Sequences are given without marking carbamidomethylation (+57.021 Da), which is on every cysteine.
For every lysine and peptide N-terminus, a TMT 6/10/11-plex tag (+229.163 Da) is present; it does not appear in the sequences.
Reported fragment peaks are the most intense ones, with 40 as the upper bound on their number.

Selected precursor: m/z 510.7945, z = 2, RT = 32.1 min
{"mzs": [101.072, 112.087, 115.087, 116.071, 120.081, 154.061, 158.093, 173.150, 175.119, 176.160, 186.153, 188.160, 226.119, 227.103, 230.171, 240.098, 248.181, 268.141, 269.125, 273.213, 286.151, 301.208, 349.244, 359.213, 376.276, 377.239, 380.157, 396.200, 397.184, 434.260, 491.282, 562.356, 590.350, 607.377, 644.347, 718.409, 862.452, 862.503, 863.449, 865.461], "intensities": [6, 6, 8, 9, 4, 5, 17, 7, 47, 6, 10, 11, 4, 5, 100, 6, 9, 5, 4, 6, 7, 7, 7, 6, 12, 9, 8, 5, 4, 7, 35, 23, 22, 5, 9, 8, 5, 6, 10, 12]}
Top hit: FGGVQQR - 99%
Modified residues: only the fixed ones
Molecular formula: C42[13C]4H74N13[15N]O12
Theoretical neutral mass: 1019.5715 Da
Matched intensity: 63%
Backbone bonds with an ion: 6 of 6
Order taken from the database: none
Assignments:
- 101.072: imm. Q
- 112.087: imm. R-NH3
- 120.081: imm. F
- 158.093: y(1)-NH3
- 175.119: y(1)
- 230.171: tag ion
- 286.151: y(2)-NH3
- 349.244: a(1)
- 377.239: b(1)
- 434.260: b(2)
- 491.282: b(3)
- 562.356: a(4)
- 590.350: b(4)
- 644.347: y(6)
- 718.409: b(5)

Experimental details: The biological source of the sample is Emiliania huxleyi. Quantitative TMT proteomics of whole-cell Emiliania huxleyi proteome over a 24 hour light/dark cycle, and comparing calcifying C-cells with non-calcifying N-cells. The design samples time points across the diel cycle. Protease for the digest: trypsin. The fragmentation method was HCD, and the measurements were made on Q Exactive HF.